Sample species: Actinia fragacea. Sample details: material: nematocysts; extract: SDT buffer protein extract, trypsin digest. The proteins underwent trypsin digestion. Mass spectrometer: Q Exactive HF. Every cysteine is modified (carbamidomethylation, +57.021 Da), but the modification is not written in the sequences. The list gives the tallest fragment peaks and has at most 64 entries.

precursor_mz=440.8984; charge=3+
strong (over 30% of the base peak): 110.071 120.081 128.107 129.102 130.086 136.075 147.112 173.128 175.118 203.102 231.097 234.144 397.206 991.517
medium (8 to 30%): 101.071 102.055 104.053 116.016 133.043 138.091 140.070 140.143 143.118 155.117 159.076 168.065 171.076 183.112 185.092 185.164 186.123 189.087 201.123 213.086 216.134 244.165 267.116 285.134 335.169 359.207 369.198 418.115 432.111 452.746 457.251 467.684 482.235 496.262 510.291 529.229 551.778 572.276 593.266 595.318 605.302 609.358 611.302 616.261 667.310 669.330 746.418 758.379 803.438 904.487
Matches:
1. VTESTGHVLYSK (almost certain)
Modified residues: none | Elemental formula: C58H93N15O20 | Calculated monoisotopic mass: 1319.6721 Da | Mass error: +0.9 ppm | Source protein: Transmembrane emp24 domain-containing protein 10-like (LOC116291098, A0A6P8HEC6) | Precursor neutral mass: 1319.673 Da | Order taken from the database: none
Labelled peaks: 102.055 is imm E, 110.071 is imm H, 129.102 is y1-H2O, 130.086 is y1-NH3, 136.075 is imm Y, 147.112 is y1, 173.128 is a2, 183.112 is b2-H2O, 201.123 is b2, 216.134 is y2-H2O, 234.144 is y2, 397.206 is y3, 452.746 is y8++, 496.262 is y9++, 510.291 is y4, 551.778 is y10-H2O++, 609.358 is y5, 611.302 is y11++, 746.418 is y6, 803.438 is y7, 904.487 is y8, 991.517 is y9